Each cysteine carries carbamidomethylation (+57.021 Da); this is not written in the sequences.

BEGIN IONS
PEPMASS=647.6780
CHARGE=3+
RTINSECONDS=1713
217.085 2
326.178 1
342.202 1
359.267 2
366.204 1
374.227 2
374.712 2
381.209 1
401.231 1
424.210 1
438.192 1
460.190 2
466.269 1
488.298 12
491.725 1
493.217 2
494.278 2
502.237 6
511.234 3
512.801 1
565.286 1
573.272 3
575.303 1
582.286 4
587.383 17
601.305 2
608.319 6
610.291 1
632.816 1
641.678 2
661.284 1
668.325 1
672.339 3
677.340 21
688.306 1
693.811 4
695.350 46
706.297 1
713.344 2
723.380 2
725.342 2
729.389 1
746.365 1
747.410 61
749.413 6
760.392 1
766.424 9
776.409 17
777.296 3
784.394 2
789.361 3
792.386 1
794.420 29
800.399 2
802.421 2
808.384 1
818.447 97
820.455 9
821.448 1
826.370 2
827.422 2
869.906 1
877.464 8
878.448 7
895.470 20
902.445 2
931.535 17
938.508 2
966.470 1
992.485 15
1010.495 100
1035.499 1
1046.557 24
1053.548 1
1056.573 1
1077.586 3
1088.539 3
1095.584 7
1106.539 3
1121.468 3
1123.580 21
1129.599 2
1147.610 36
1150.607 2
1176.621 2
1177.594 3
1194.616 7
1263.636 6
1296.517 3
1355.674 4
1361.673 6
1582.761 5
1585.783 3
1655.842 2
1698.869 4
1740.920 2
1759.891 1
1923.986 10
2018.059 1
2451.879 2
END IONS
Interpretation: ALTHANSVTDIACVELVK
Confidence in the match: 0.99
Also possible: none
Mods: only the fixed ones; Chemical formula: C83H141N23O28S; Theoretical neutral mass: 1940.0037 Da
Peak labels:
359.267: y_3
587.383: y_5
747.410: y_6
818.447: y_7
931.535: y_8
466.269: y_8^2+
1046.557: y_9
1147.610: y_10
1655.842: y_15
494.278: b_5
608.319: b_6
695.350: b_7
794.420: b_8
895.470: b_9
1010.495: b_10
1123.580: b_11
1194.616: b_12
1582.761: b_15
1129.599: y_10-18
677.340: b_7-18
776.409: b_8-18
877.464: b_9-18
878.448: b_9-17
992.485: b_10-18
1177.594: b_12-17
766.424: a_8
1095.584: a_11
641.678: precursor-18^3+
217.085: internal TD
342.202: internal VEL
460.190: internal DIAC
502.237: internal CVEL

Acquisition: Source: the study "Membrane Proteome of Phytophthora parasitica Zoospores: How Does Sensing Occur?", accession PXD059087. Source species: Phytophthora nicotianae. Sample details: material: zoospore flagella membrane fraction; time: zoospore stage; medium: V8 liquid medium, then 2% water agar for 7 days, zoospores released in water; extract: membrane-enriched (Mem-PER), SDS-PAGE gel band in-gel tryptic digest. Digest: trypsin. The instrument used was timsTOF Pro.